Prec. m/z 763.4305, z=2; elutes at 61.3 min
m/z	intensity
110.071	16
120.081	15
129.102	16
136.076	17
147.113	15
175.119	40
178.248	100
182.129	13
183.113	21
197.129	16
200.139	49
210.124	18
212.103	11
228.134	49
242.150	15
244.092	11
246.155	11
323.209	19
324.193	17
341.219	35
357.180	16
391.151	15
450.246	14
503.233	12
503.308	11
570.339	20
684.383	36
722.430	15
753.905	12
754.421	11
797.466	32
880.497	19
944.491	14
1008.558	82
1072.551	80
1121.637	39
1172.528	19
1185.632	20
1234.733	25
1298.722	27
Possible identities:
1. QVLLGAM(ox)INGPAVAR, 99%
Mods: oxidation on M7
Chemical formula: C66H116N20O19S
Precursor error: +1.2 ppm
Matched intensity: 62%
Bonds covered: 9 of 14
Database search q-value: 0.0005
Residues the ladder does not order: Q1-V2, G5-A6, G10-V13
Ions assigned: y1 175.119; a2 200.139; b2-18 210.124; b2 228.134; int(LGA) 242.150; y2 246.155; b3-18 323.209; b3-17 324.193; b3 341.219; y6 570.339; y7 684.383; p-18^2 754.421; y8 797.466; y9-64 880.497; y9 944.491; y11-64 1008.558; y11 1072.551; y12-64 1121.637; y12 1185.632; y13 1298.722

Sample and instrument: Sample: Moorella thermoacetica ATCC 39073. Sample details: strain: ATCC 39073. Proteins were digested with trypsin. Instrument: Orbitrap Fusion Lumos (fragmentation by HCD).